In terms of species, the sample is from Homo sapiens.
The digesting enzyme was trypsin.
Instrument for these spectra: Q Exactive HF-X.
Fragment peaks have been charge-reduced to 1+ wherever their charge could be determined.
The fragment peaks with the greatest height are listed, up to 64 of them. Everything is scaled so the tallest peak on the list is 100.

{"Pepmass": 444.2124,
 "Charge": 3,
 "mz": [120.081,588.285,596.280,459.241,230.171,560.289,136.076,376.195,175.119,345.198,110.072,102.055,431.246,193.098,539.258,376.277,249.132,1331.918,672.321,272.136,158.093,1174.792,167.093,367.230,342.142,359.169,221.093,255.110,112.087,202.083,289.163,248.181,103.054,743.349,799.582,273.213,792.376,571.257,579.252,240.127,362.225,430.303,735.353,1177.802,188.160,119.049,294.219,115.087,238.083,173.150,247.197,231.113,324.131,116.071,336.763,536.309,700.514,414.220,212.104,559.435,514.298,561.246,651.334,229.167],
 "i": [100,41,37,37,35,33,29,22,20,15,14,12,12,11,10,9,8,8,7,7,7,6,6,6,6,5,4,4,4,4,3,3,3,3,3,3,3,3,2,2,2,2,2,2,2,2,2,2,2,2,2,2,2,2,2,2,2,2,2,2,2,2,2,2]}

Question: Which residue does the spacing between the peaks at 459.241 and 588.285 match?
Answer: The residue mass of glutamate (E) is 129.043, which matches the gap of 129.044.

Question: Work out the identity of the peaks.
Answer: y1 (175.12); y2 (289.16); y3 (376.20); y4 (539.26); y5 (596.28); y6 (743.35); b1 (345.20); b2 (459.24); b3 (588.29); b4 (735.35); b5 (792.38); y1-17 (158.09); y2-17 (272.14); y3-17 (359.17); y5-17 (579.25); b3-17 (571.26); a2 (431.25); a3 (560.29); GY-28 internal (193.10); SN internal (202.08); GY internal (221.09); Imm-E (102.06); Imm-R-17 (112.09); Imm-F (120.08); Imm-Y (136.08); cleaved tag (230.17)

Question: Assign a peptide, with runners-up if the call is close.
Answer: [+229.1629]-DNEFGYSNR, probability 99%

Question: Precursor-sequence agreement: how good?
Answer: Compared with the calculated m/z (444.2124), the error amounts to +0.1 ppm.

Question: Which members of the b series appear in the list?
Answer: b1, b2, b3, b4 and b5.